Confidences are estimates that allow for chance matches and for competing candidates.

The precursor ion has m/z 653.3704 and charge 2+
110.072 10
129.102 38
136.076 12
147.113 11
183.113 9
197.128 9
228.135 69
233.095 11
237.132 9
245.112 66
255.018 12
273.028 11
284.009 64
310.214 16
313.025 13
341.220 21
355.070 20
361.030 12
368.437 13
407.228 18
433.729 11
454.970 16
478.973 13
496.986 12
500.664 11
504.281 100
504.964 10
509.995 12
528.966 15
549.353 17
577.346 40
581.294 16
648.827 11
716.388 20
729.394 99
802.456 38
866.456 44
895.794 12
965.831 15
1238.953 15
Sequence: GGILVHPQPPYK
Probability: 99%
Formula: C62H96N16O15; Matched intensity: 55%; Bonds covered: 7 of 11; Protein match: DDB1- and CUL4-associated factor 1 (DCAF1, Q9Y4B6); Location: 548-559; Taxon: Homo sapiens; Precursor neutral mass: 1304.726 Da; Stretches of unproven order: G1-I3, P7-Q8, P10-Y11
Fragment matches: [(110.072, "H immonium"), (129.102, "y1-18"), (136.076, "Y immonium"), (147.113, "y1"), (228.135, "b3"), (237.132, "int(VH)"), (341.220, "b4"), (407.228, "y3"), (433.729, "y7^2"), (504.281, "y4"), (549.353, "a6"), (577.346, "b6"), (729.394, "y6"), (802.456, "b8"), (866.456, "y7")]

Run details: Taxonomy: Homo sapiens. Fragment ions were generated by HCD.